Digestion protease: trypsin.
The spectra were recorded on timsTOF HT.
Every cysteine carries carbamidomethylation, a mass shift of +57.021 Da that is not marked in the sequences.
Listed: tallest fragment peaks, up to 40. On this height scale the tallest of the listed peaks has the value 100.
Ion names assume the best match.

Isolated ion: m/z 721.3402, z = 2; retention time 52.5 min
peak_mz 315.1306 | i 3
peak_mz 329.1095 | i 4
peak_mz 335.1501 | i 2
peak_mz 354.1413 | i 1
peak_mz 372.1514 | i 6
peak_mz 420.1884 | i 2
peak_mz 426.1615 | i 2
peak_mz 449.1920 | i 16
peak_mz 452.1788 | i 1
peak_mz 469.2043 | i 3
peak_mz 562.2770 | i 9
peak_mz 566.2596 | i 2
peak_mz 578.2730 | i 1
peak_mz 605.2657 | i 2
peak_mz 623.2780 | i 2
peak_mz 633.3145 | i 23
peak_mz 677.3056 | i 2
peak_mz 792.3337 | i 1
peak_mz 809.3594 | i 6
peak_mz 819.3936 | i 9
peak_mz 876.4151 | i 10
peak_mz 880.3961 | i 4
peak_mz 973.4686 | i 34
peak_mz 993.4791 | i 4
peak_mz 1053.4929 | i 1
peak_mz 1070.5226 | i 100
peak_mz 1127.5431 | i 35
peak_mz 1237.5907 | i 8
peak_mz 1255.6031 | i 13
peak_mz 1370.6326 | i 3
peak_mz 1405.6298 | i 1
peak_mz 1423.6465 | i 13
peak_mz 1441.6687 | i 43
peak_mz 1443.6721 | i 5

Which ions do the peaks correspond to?
335.15: y2
449.19: y3
562.28: y4
633.31: y5
819.39: y6
876.42: y7
973.47: y8
1070.52: y9
1127.54: y10
1255.60: y11
1370.63: y12
315.13: b3
372.15: b4
469.20: b5
566.26: b6
623.28: b7
809.36: b8
880.40: b9
993.48: b10
1053.49: y9-NH3
677.31: y12-NH3++
354.14: b4-H2O
452.18: b5-NH3
605.27: b7-H2O
792.33: b8-NH3
1441.67: p

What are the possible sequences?
ADQGPPGWAINCR
P(correct): 99%
Other contenders: none